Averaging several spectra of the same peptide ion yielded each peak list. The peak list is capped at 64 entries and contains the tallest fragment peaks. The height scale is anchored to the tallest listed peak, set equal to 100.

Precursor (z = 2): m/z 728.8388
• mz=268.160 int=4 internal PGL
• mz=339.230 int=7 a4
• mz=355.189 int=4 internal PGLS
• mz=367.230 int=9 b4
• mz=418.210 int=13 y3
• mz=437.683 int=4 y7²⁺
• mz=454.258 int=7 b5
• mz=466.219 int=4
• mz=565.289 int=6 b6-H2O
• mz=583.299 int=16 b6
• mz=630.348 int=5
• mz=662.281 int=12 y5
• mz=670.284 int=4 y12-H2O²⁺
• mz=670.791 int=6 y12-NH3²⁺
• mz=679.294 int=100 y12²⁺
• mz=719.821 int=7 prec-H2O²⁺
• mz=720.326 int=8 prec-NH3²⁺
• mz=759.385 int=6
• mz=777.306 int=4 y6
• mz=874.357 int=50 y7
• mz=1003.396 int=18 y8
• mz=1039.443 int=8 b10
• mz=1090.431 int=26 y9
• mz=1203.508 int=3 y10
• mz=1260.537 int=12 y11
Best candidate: VPGLSEPDEN[Deamidated]GWR (99%)
Modified residues: deamidation on N10
Calculated mass: 1455.6630 Da
Bond coverage: 9 of 12
Order taken from the database: E9-N10, G11-R13

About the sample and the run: Sample origin: Zea mays. Fragmentation by CID.